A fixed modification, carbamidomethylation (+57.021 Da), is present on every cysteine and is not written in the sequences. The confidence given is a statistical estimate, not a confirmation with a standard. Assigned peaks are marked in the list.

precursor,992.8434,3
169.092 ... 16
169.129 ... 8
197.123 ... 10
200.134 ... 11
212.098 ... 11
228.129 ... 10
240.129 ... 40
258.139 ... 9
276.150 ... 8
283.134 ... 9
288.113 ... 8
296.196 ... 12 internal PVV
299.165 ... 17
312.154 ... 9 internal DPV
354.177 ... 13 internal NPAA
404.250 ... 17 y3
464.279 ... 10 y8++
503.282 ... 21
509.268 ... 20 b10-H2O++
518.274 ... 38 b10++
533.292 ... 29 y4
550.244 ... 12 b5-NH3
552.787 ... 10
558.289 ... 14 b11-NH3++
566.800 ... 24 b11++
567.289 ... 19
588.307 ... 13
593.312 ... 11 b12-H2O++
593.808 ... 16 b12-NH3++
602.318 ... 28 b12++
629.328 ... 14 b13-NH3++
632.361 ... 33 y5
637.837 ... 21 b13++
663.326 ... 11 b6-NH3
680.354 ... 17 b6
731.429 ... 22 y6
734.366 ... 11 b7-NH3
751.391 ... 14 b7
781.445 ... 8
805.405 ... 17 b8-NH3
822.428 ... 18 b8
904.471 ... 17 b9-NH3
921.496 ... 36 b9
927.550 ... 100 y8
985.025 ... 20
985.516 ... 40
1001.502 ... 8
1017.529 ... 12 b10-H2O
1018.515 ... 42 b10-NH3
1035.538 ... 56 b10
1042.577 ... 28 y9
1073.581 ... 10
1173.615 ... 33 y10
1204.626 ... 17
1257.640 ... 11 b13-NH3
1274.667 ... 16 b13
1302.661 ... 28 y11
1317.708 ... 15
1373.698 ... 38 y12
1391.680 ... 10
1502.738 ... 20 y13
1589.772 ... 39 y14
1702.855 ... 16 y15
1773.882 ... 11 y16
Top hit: QVAMHIAAVNPAALSEAEMDPVVVEKEK
Probability correct: 99%
Precursor mass error: -0.4 ppm | Share of listed intensity explained: 73% | Bonds covered: 19 of 27 | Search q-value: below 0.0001 | Taxon: Ruegeria pomeroyi | Precursor neutral mass: 2975.508 Da

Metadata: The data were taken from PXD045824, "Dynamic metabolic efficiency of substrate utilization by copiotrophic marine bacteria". The study's record names Alteromonas macleodii and Ruegeria pomeroyi DSS-3. Experimental condition: strain: DSS-3; material: cells; medium: glucose + acetate. Digestion: trypsin. Which instrument? Orbitrap Fusion.